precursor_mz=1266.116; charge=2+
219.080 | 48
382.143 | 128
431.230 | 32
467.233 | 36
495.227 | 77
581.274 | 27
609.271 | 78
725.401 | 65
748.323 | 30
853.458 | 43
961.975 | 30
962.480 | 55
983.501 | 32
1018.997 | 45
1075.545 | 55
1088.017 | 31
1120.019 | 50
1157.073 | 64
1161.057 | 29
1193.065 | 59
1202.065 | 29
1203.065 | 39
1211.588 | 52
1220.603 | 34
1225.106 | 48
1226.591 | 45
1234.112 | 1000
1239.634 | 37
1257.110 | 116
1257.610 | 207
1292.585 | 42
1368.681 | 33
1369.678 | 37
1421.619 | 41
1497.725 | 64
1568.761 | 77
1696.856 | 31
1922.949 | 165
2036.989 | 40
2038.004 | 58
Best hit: M(+15.99)AYINPEKAEEEKEQGNLFFK (very strong)
Molecular formula: C113H171N27O37S; Share of listed intensity explained: 87%; Backbone bonds with an ion: 13 of 20; Protein: Stress-induced-phosphoprotein 1 (Stip1, Q9VPN5); Protein positions: 302-322; Taxon: Drosophila melanogaster; Observed mass: 2530.217 Da; Residues whose order the peaks leave open: M1-A2, P6-E7, K13-E14, G16-F20
Explained peaks: 219.080 -> b(2), 382.143 -> b(3), 431.230 -> b(4)-CH4SO, 467.233 -> a(4), 495.227 -> b(4), 581.274 -> a(5), 609.271 -> b(5), 725.401 -> y(6), 853.458 -> y(7), 961.975 -> y(16)++, 962.480 -> y(16)++ M+1, 1018.997 -> y(17)++, 1075.545 -> y(18)++, 1157.073 -> y(19)++, 1193.065 -> b(20)++, 1234.112 -> prec-CH4SO++, 1239.634 -> y(10), 1257.110 -> prec-H2O++, 1257.610 -> prec-H2O++ M+1, 1292.585 -> b(11), 1368.681 -> y(11), 1369.678 -> y(11) M+1, 1421.619 -> b(12), 1497.725 -> y(12), 1568.761 -> y(13), 1696.856 -> y(14), 1922.949 -> y(16), 2036.989 -> y(17), 2038.004 -> y(17) M+1

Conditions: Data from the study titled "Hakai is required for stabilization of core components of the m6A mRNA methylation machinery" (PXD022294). The specimen is from Drosophila melanogaster. The sample: strain: S2R+; material: cells; silac mix: Hakai knockdown (heavy) vs lacZ control knockdown (light), forward. The protein sample was treated with trypsin for digestion. Precursors were fragmented using HCD; instrument: Q Exactive Plus.